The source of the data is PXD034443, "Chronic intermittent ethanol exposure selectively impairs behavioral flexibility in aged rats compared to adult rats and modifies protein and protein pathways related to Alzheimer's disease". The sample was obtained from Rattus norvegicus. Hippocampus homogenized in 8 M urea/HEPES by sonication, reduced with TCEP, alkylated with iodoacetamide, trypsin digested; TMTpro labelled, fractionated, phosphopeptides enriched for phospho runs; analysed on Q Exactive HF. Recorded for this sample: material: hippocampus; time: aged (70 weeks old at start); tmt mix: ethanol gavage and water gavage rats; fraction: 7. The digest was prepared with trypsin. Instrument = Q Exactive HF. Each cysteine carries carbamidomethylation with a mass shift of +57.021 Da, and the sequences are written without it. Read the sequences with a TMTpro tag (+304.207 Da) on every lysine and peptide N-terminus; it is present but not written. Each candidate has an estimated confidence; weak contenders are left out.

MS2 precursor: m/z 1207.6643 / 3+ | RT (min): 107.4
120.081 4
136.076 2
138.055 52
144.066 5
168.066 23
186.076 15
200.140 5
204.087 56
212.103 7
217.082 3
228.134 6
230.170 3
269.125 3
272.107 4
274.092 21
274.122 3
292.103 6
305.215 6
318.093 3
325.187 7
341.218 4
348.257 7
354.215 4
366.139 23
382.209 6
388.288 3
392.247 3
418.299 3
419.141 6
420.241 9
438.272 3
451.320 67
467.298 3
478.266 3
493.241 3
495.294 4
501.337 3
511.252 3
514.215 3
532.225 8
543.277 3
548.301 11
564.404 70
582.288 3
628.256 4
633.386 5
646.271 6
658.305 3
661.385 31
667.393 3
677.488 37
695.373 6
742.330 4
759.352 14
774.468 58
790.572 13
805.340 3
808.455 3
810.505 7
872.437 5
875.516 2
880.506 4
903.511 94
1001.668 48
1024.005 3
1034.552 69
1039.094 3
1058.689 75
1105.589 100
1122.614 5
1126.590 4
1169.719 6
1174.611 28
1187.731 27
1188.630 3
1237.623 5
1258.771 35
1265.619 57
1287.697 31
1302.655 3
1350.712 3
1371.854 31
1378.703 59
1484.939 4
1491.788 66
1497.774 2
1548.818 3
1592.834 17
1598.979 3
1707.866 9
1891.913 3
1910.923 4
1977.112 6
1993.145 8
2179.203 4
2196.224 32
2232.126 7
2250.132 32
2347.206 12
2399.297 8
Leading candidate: DQIIEMACLITDSDLNILAEGPNLIIK (confidence 99%)
Precursor error: +0.2 ppm
Share of listed intensity explained: 70%
Backbone bonds with an ion: 23 of 26
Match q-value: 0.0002
Protein match: Oligoribonuclease, mitochondrial (Rexo2, Q5U1X1)
Taxon: Rattus norvegicus
Observed mass: 3619.971 Da
Matched peaks: {"451.320": "y1", "564.404": "y2", "677.488": "y3", "790.572": "y4", "1001.668": "y6", "501.337": "y6++", "1058.689": "y7", "1187.731": "y8", "1258.771": "y9", "1371.854": "y10", "1484.939": "y11", "1598.979": "y12", "420.241": "b1", "548.301": "b2", "661.385": "b3", "774.468": "b4", "903.511": "b5", "1034.552": "b6", "1105.589": "b7", "1265.619": "b8", "1378.703": "b9", "1491.788": "b10", "1592.834": "b11", "1707.866": "b12", "2250.132": "b17", "1169.719": "y8-H2O", "1891.913": "b14-H2O", "2232.126": "b17-H2O", "392.247": "a1", "633.386": "a3", "875.516": "a5", "1237.623": "a8", "1350.712": "a9", "200.140": "internal LN-CO", "212.103": "internal PN", "217.082": "internal TD", "228.134": "internal LN", "269.125": "internal GPN", "274.122": "internal CL", "318.093": "internal DSD", "325.187": "internal PNL", "341.218": "internal LNI", "382.209": "internal GPNL", "419.141": "internal TDSD", "438.272": "internal PNLI", "305.215": "cleaved tag"}